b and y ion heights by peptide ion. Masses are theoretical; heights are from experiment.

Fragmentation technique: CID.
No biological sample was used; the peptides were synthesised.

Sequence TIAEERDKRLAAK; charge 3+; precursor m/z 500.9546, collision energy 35
147.113 1 y(1)
201.639 1 y(4)²⁺
215.139 3 b(2)
218.150 1 y(2)
279.690 1 y(5)²⁺
286.176 1 b(3)
289.187 1 y(3)
343.737 68 y(6)²⁺
401.251 1 y(7)²⁺
402.271 1 y(4)
408.198 1 b(7)²⁺
415.219 1 b(4)
479.301 2 y(8)²⁺
544.261 8 b(5)
550.296 1 b(9)²⁺
558.372 6 y(5)
606.838 1 b(10)²⁺
608.344 3 y(10)²⁺
643.862 100 y(11)²⁺
677.875 8 b(12)²⁺
686.467 13 y(6)
700.362 4 b(6)
700.404 4 y(12)²⁺
801.494 1 y(7)
815.389 38 b(7)
943.484 1 b(8)
957.595 1 y(8)

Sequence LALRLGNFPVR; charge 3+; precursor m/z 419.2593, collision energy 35
175.119 5 y(1)
185.128 14 b(2)
186.124 6 y(3)²⁺
259.658 3 y(4)²⁺
274.187 2 y(2)
298.213 3 b(3)
312.713 1 b(6)²⁺
345.190 2 y(6)²⁺
369.735 6 b(7)²⁺
371.240 33 y(3)
443.269 11 b(8)²⁺
454.314 1 b(4)
479.783 7 y(8)²⁺
491.795 3 b(9)²⁺
518.309 4 y(4)
536.325 100 y(9)²⁺
541.329 2 b(10)²⁺
567.398 1 b(5)
571.843 67 y(10)²⁺
624.419 3 b(6)
632.352 1 y(5)
689.373 1 y(6)
738.462 4 b(7)
802.457 1 y(7)
885.531 2 b(8)
982.583 1 b(9)

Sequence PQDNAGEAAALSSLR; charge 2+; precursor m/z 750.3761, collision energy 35
226.119 9 b(2)
288.203 2 y(2)
341.146 20 b(3)
359.216 1 y(7)²⁺
375.235 9 y(3)
455.188 9 b(4)
459.256 1 y(9)²⁺
462.267 39 y(4)
523.285 1 y(11)²⁺
526.226 18 b(5)
575.351 30 y(5)
580.307 1 y(12)²⁺
583.247 2 b(6)
646.388 42 y(6)
701.850 7 y(14)²⁺
712.290 9 b(7)
717.425 44 y(7)
783.327 5 b(8)
788.462 67 y(8)
854.364 7 b(9)
917.505 19 y(9)
925.401 7 b(10)
974.527 100 y(10)
1038.485 11 b(11)
1045.564 26 y(11)
1125.517 4 b(12)
1159.607 24 y(12)
1212.549 1 b(13)
1274.634 61 y(13)
1325.633 1 b(14)
1402.692 2 y(14)

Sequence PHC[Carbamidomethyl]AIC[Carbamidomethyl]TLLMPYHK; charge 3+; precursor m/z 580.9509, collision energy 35
224.121 1 y(3)²⁺
233.597 1 b(4)²⁺
235.119 18 b(2)
284.172 10 y(2)
338.168 14 y(5)²⁺
370.154 10 b(6)²⁺
395.150 41 b(3)
447.235 99 y(3)
451.252 9 y(7)²⁺
466.187 28 b(4)
477.220 45 b(8)²⁺
533.762 30 b(9)²⁺
544.288 100 y(4)
599.282 10 b(10)²⁺
638.333 10 y(10)²⁺
647.809 7 b(11)²⁺
673.852 11 y(11)²⁺
675.328 60 y(5)
729.341 3 b(12)²⁺
739.301 69 b(6)
753.867 47 y(12)²⁺
788.412 85 y(6)
797.870 46 b(13)²⁺
822.396 10 y(13)²⁺
840.349 14 b(7)
901.496 11 y(7)
953.433 23 b(8)
1002.544 6 y(8)
1066.517 5 b(9)
1162.575 1 y(9)
1197.558 6 b(10)

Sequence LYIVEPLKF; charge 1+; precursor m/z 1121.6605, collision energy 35
390.239 6 b(3)
407.265 3 y(3)
489.307 3 b(4)
504.318 100 y(4)
618.350 9 b(5)
633.361 13 y(5)
715.403 12 b(6)
732.429 21 y(6)
828.487 19 b(7)
845.513 13 y(7)
956.582 16 b(8)
1008.576 2 y(8)

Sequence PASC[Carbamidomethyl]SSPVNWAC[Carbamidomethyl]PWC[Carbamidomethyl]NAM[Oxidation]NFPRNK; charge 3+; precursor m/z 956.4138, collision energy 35
331.193 1 y(5)²⁺
388.214 2 y(6)²⁺
416.160 4 b(4)
417.257 2 y(3)
461.732 1 y(7)²⁺
497.250 4 y(8)²⁺
503.192 3 b(5)
514.310 17 y(4)
554.272 7 y(9)²⁺
590.224 5 b(6)
634.287 5 y(10)²⁺
661.378 6 y(5)
687.277 2 b(7)
727.327 3 y(11)²⁺
775.853 39 y(12)²⁺
786.345 7 b(8)
855.869 33 y(13)²⁺
891.387 21 y(14)²⁺
900.388 21 b(9)
922.456 6 y(7)
984.427 16 y(15)²⁺
993.493 5 y(8)
1041.448 33 y(16)²⁺
1086.467 6 b(10)
1090.982 6 y(17)²⁺
1107.536 23 y(9)
1157.504 9 b(11)
1183.025 64 y(19)²⁺
1226.541 72 y(20)²⁺
1267.567 8 y(10)
1304.043 2 b(22)²⁺
1306.556 36 y(21)²⁺
1317.535 22 b(12)
1350.072 100 y(22)²⁺
1361.064 2 b(23)²⁺
1385.591 21 y(23)²⁺
1414.588 1 b(13)
1453.646 1 y(11)
1550.699 16 y(12)
1600.667 2 b(14)
1710.730 5 y(13)
1760.698 1 b(15)
1781.767 2 y(14)
1874.741 1 b(16)
1945.778 1 b(17)
1967.846 1 y(15)

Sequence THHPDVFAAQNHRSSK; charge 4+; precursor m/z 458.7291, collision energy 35
147.113 1 y(1)
158.413 1 b(4)³⁺
188.590 1 b(3)²⁺
205.450 1 y(5)³⁺
229.778 1 b(6)³⁺
234.145 1 y(2)
237.116 1 b(4)²⁺
239.114 11 b(2)
239.143 11 y(4)²⁺
243.465 1 y(6)³⁺
286.151 1 y(7)³⁺
294.630 25 b(5)²⁺
307.672 2 y(5)²⁺
309.830 1 y(8)³⁺
321.177 1 y(3)
326.159 1 b(9)³⁺
333.509 4 y(9)³⁺
344.164 14 b(6)²⁺
364.694 1 y(6)²⁺
368.846 1 b(10)³⁺
376.173 31 b(3)
382.532 13 y(10)³⁺
406.860 1 b(11)³⁺
415.555 2 y(11)³⁺
417.698 12 b(7)²⁺
428.723 3 y(7)²⁺
452.546 1 b(12)³⁺
453.217 4 b(8)²⁺
464.241 6 y(8)²⁺
477.278 1 y(4)
486.248 100 y(13)³⁺
488.735 3 b(9)²⁺
499.760 42 y(9)²⁺
504.580 1 b(13)³⁺
531.934 12 y(14)³⁺
533.591 1 b(14)³⁺
552.765 1 b(10)²⁺
562.601 4 b(15)³⁺
573.294 29 y(10)²⁺
577.620 9 y(15)³⁺
588.253 6 b(5)
609.786 1 b(11)²⁺
614.337 7 y(5)
622.828 30 y(11)²⁺
678.316 1 b(12)²⁺
680.342 8 y(12)²⁺
687.321 10 b(6)
728.380 4 y(6)
728.868 4 y(13)²⁺
756.366 1 b(13)²⁺
834.389 1 b(7)
843.398 1 b(15)²⁺
856.438 1 y(7)
905.426 1 b(8)
927.476 1 y(8)
976.464 1 b(9)
998.513 1 y(9)
1104.522 1 b(10)

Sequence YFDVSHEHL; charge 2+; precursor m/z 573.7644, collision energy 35
268.135 1 y(4)²⁺
269.161 6 y(2)
311.139 23 b(2)
361.185 1 y(6)²⁺
375.166 1 b(6)²⁺
398.203 8 y(3)
418.698 23 y(7)²⁺
426.166 44 b(3)
492.233 30 y(8)²⁺
508.217 57 b(8)²⁺
525.234 6 b(4)
535.262 14 y(4)
612.266 3 b(5)
622.294 59 y(5)
721.363 33 y(6)
749.325 5 b(6)
836.390 100 y(7)
878.368 6 b(7)
983.458 7 y(8)
1015.427 4 b(8)

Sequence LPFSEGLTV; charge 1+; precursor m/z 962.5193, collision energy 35
332.218 12 y(3)
358.213 6 b(3)
389.239 1 y(4)
445.245 8 b(4)
518.282 13 y(5)
574.287 32 b(5)
605.314 11 y(6)
631.309 67 b(6)
744.393 100 b(7)
752.383 7 y(7)
845.440 59 b(8)
849.435 21 y(8)